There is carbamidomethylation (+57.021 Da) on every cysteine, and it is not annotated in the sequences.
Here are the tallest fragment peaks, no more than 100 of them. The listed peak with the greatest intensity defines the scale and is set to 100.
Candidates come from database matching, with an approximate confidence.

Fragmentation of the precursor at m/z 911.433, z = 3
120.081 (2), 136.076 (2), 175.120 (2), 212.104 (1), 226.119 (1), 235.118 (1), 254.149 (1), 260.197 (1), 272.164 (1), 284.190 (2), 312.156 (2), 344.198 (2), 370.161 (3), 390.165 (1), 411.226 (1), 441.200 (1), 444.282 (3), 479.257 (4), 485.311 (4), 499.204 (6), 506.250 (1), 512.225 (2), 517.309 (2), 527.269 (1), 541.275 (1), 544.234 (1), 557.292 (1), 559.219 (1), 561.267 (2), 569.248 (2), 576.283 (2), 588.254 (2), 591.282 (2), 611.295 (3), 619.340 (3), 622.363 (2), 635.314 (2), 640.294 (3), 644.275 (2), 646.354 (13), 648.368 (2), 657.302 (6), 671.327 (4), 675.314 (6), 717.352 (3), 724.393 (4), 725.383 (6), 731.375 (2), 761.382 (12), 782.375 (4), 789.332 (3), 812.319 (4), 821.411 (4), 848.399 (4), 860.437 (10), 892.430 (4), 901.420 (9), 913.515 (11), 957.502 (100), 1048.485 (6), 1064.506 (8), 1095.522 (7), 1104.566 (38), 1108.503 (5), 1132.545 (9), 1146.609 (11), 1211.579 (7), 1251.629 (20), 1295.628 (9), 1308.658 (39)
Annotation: 175.120 = y1, 517.309 = y4, 646.354 = y5, 761.382 = y6, 860.437 = y7, 957.502 = y8, 479.257 = y8++, 1104.566 = y9, 1251.629 = y10, 1308.658 = y11, 272.164 = b3, 675.314 = b7, 901.420 = b9, 254.149 = b3-H2O, 657.302 = b7-H2O, 312.156 = int PVD, 344.198 = int FPV, 390.165 = int PEY, 441.200 = int PVDE, 120.081 = F immonium, 136.076 = Y immonium
Rank 1: ATVANM(ox)APEYGATMGFFPVDEQTLR
Confidence: 0.99
Mods: oxidation on M6
Elemental formula: C120H182N30O39S2
Theoretical neutral mass: 2731.2622 Da
Matched intensity: 61%
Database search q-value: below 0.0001
Source protein: aconitate hydratase (BN1205_067770, B9Q836)
Organism: Toxoplasma gondii
Measured neutral mass: 2731.277 Da
Order not shown by the fragments: A1-V3, A4-A7, P8-E9, Y10-M14, Q22-L24

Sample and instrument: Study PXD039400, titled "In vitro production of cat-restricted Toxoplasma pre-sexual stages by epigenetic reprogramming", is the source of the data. Organisms in this study: Homo sapiens and Toxoplasma gondii RH. The sample: strain: RH AP2XII-1 mAID / AP2XI-2 mAID; material: infected human foreskin fibroblast cells; genotype: AP2XII-1 and AP2XI-2 conditional double knockdown (auxin-inducible degron); treatment: indole-3-acetic acid (AP2 depletion); time: 48 h; medium: DMEM with 10% fetal bovine serum. The proteins had been digested by trypsin. Source instrument: Q Exactive HF.